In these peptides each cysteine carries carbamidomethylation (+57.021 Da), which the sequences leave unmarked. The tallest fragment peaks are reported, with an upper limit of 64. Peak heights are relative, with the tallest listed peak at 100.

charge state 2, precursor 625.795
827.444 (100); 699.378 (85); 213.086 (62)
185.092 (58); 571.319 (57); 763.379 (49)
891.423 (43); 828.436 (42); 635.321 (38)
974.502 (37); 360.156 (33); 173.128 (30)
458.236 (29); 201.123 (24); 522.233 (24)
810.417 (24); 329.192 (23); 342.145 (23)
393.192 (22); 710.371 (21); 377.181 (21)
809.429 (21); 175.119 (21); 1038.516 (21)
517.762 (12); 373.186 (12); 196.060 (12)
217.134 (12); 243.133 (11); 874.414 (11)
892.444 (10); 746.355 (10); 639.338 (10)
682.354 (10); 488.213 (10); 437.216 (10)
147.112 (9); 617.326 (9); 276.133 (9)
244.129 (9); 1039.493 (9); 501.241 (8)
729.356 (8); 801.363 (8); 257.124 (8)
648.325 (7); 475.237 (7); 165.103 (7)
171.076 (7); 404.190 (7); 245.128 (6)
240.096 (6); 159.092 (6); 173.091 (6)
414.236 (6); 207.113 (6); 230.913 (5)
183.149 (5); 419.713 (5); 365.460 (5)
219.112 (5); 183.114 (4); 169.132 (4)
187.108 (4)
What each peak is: 175.12 (y1), 185.09 (a2), 213.09 (b2), 329.19 (y3-CH4SO), 342.15 (b3-H2O), 360.16 (b3), 373.19 (y6-H2O++), 393.19 (y3), 404.19 (internal FQQ), 437.22 (y7-H2O++), 458.24 (y4-CH4SO), 488.21 (b4), 501.24 (internal PFQQ), 522.23 (y4), 571.32 (y5-CH4SO), 635.32 (y5), 699.38 (y6-CH4SO), 729.36 (b6), 746.36 (y6-NH3), 763.38 (y6), 874.41 (y7-NH3), 891.42 (y7), 974.50 (y8-CH4SO)
Interpretation: DPFQQLEAM[Oxidation]R [confident, 99%]
Modifications: oxidation on M9
Elemental formula: C53H83N15O18S
Calculated mass: 1249.5761 Da
Matched intensity: 56%
Cleavages seen: 7 of 9
Species: Bdellovibrio bacteriovorus
Stretches of unproven order: D1-P2, A8-M9

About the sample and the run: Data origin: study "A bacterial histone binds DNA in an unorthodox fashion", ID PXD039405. The sample: organism: Bdellovibrio bacteriovorus; material: cells; extract: whole cell extract; method: Q Exactive, HCD, 120 min gradient. Digestion of the proteins employed trypsin. Peptides were fragmented with HCD.